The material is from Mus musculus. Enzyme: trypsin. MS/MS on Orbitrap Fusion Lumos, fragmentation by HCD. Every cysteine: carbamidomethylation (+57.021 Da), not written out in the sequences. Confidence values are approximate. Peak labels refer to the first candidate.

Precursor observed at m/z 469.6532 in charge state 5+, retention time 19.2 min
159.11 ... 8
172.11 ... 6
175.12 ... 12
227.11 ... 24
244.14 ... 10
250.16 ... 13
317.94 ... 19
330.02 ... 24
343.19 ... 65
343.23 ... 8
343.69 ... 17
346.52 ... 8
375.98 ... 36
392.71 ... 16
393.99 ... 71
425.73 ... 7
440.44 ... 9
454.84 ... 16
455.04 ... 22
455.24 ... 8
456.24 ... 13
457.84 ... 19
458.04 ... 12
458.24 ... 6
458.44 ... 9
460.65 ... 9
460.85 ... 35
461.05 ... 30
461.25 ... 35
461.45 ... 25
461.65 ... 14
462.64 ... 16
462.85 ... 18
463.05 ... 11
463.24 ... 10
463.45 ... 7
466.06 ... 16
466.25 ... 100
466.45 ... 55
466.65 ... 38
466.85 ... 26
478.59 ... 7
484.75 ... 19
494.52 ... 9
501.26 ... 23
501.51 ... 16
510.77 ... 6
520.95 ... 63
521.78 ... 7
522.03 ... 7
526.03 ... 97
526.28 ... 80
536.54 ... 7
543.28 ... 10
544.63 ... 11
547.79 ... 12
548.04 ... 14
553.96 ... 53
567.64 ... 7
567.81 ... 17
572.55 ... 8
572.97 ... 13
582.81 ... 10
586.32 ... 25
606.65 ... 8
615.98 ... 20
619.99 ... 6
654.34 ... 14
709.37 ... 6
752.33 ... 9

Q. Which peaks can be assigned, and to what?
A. y1 +R at 175.12, y3^2 +PA at 172.11, y4^2 +R at 250.16, y8^2 at 456.24, y9^2 +G at 484.75, y11^2 +PK[+114.0429] at 654.34, y13^3 +PR at 520.95, b2 +SR at 244.14, b7^2 at 392.71, b9^3 +PR at 346.52, b10^2 +P at 567.81, b12^3 +K[+114.0429]G at 478.59, b14^3 +PE at 553.96, b15^3 +G at 572.97, b16^3 +E at 615.98, b2-NH3 at 227.11, b9-NH3^2 at 510.77, precursor-NH3^5 at 466.25, precursor-NH3^5 13C at 466.45, precursor-NH3^5 13C2 at 466.65, precursor-NH3^5 13C3 at 466.85

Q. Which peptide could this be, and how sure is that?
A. SRPETGRPRPK[+114.0429]GPEGERPAR (confidence 99%)

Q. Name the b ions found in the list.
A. b2, b7, b9, b10, b12, b14, b15 and b16.